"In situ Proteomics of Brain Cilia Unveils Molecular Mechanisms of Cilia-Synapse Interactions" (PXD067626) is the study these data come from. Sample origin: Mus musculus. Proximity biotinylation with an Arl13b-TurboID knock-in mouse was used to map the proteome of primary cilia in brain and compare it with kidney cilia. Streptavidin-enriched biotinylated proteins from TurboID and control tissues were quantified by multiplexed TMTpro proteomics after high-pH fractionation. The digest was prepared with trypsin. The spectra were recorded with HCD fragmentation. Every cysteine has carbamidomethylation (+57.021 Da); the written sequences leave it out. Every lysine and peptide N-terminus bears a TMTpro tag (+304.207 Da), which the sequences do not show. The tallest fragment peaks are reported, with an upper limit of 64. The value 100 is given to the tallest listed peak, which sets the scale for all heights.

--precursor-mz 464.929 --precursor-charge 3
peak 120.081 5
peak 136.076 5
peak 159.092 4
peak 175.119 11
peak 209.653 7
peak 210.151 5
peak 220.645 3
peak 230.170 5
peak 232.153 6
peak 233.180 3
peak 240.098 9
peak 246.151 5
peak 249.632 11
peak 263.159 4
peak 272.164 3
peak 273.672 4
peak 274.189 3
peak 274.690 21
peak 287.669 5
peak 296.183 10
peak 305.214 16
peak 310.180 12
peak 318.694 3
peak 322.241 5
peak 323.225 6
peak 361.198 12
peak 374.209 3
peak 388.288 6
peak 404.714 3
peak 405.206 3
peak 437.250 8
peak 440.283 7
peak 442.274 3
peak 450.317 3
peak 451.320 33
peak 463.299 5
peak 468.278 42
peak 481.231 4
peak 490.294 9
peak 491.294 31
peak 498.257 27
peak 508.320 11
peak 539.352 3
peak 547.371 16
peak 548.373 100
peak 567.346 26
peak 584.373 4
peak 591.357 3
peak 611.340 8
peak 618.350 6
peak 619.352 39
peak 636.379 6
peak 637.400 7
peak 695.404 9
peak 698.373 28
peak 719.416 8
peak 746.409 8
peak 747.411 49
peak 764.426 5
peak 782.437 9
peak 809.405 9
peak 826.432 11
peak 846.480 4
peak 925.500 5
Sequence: YVQSIHWR
Match confidence: 99%
Other contenders: none in contention
PTMs: only the fixed ones; Formula: C59[13C]7H98N16[15N]2O15; Theoretical neutral mass: 1391.7635 Da; Bonds covered: 7 of 7; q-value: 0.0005; Observed mass: 1391.765 Da; Order taken from the database: none
Peak labels: 175.119 y(1); 361.198 y(2); 498.257 y(3); 249.632 y(3)²⁺; 611.340 y(4); 698.373 y(5); 826.432 y(6); 925.500 y(7); 468.278 b(1); 567.346 b(2); 695.404 b(3); 782.437 b(4); 481.231 y(3)-NH3; 809.405 y(6)-NH3; 404.714 y(6)-H2O²⁺; 405.206 y(6)-NH3²⁺; 764.426 b(4)-H2O; 440.283 a(1); 539.352 a(2); 136.076 Y immonium; 159.092 W immonium; 305.214 whole tag